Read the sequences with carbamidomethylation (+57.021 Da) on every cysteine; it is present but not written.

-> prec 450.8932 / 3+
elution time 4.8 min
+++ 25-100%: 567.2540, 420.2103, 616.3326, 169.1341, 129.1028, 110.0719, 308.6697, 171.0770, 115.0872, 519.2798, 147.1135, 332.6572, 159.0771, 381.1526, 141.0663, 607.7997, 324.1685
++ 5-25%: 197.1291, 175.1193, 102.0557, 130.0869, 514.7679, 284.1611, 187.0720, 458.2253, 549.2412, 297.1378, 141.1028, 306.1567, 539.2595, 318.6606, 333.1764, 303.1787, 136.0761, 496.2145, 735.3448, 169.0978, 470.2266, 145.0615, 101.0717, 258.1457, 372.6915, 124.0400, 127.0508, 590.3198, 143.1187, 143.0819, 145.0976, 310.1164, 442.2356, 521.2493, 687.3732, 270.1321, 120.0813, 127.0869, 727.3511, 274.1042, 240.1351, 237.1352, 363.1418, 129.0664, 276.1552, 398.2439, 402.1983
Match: KSEGLTQSMVDR
Confidence: fairly confident, 85%
Mods: none
Formula: C54H95N17O21S
Calculated monoisotopic mass: 1349.6609 Da
Error: -2.3 ppm
Matched intensity: 15%
Bonds covered: 4 of 11
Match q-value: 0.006
Organism: Homo sapiens
Measured neutral mass: 1349.658 Da
Stretches of unproven order: K1-G4, Q7-D11
Matched peaks: 101.0717: imm(Q); 102.0557: imm(E); 175.1193: y1+; 258.1457: b5++; 308.6697: b6++; 402.1983: b4+; 616.3326: b6+; 735.3448: y6+

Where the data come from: Species: Homo sapiens. Recorded for this sample: clinical group: pseudoexfoliation glaucoma. Digestion enzyme: trypsin. Instrument: Q Exactive, HCD.